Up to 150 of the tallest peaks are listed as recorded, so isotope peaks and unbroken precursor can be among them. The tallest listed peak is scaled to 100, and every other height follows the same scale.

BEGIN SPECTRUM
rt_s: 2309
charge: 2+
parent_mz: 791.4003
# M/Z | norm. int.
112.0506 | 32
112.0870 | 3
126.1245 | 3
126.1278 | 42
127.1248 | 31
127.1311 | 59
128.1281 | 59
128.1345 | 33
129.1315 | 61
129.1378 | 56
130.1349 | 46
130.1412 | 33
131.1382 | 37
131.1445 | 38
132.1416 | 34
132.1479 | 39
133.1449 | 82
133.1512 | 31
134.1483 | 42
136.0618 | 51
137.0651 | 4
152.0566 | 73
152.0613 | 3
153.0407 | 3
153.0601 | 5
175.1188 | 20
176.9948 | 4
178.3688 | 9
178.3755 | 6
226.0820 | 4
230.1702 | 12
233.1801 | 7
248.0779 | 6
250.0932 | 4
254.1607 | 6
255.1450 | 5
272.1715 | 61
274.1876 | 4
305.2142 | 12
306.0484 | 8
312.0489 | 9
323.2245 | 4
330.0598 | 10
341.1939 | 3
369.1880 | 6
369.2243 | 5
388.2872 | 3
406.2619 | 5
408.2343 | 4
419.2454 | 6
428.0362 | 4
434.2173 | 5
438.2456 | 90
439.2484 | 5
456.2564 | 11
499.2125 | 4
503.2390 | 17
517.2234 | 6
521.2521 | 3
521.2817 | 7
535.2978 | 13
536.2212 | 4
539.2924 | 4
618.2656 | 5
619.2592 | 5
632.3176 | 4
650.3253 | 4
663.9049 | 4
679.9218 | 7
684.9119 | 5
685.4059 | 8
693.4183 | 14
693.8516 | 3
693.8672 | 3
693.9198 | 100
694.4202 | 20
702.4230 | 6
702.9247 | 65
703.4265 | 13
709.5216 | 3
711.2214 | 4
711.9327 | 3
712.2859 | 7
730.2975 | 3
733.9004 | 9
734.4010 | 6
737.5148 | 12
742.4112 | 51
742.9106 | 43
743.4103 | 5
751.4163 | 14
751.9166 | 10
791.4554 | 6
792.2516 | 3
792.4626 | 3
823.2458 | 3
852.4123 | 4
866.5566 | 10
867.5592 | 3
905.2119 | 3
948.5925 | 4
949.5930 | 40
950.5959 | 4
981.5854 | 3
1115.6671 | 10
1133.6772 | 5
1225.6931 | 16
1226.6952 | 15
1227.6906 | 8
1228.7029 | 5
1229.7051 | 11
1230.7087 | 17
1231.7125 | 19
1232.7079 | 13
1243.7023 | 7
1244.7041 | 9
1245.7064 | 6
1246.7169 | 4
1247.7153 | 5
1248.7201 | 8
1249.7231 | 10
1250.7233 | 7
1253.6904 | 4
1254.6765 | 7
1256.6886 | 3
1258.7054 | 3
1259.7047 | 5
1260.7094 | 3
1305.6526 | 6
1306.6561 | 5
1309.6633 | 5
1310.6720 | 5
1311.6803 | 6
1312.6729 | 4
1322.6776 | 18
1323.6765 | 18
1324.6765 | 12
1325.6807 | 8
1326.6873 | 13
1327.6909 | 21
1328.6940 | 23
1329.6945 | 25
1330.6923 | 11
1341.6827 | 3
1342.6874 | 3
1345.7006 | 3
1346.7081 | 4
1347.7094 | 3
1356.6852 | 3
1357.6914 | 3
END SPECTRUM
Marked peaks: 175.1188 y1 +R, 274.1876 y2 +V, 434.2173 y3 +C(+57.02), 737.5148 b1 +(+304.21)-K(+304.21), 866.5566 b2 +E, 981.5854 b3 +D, 503.2390 y4-H3PO4, 618.2656 y5-H3PO4, 709.5216 a1, 742.4112 p-H3PO4++, 112.0870 immonium R-NH3, 305.2142 intact tag, 126.1245 reporter ion, 126.1278 reporter ion, 127.1248 reporter ion, 127.1311 reporter ion, 128.1281 reporter ion, 128.1345 reporter ion, 129.1315 reporter ion, 129.1378 reporter ion, 130.1349 reporter ion, 130.1412 reporter ion, 131.1382 reporter ion, 131.1445 reporter ion, 132.1416 reporter ion, 132.1479 reporter ion, 133.1449 reporter ion, 133.1512 reporter ion, 134.1483 reporter ion, 742.9106 p-H3PO4++ 13C, 743.4103 p-H3PO4++ 13C2, 867.5592 b2 13C
Interpretation: (+304.21)-K(+304.21)EDS(+79.97)C(+57.02)VR
Confidence: medium
Precursor neutral mass: 1580.786 Da

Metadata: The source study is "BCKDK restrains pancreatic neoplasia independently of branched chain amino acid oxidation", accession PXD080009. Sample from Mus musculus. Sample conditions: material: pancreas tissue; extract: phosphopeptide enrichment (Fe-NTA). The protein sample was treated with trypsin for digestion. Instrument = Orbitrap Fusion Lumos; fragmentation = HCD.